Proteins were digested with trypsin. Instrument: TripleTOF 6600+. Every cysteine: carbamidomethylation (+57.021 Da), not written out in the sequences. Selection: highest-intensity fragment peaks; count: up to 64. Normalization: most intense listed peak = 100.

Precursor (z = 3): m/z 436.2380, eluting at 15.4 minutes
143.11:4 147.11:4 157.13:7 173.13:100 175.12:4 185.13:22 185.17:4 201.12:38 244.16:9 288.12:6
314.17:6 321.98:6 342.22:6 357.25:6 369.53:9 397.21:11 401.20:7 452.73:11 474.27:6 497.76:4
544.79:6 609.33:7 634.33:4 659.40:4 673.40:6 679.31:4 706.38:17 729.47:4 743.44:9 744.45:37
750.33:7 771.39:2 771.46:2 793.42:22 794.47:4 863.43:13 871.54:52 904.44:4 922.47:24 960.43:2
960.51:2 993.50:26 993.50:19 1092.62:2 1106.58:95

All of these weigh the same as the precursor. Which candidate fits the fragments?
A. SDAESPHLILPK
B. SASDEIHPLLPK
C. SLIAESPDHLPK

Candidate C.

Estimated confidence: 0.99
Marked peaks: 147.11 y1 | 173.13 a2 | 185.13 internal-IA | 201.12 b2 | 244.16 y2 | 288.12 internal-AES | 357.25 y3 | 369.53 y10+++ | 397.21 y7++ | 401.20 internal-IAES | 452.73 y8-H2O++ | 544.79 y10-H2O++ | 609.33 y5 | 706.38 y6 | 793.42 y7 | 904.44 y8-H2O | 922.47 y8 | 993.50 y9 | 1106.58 y10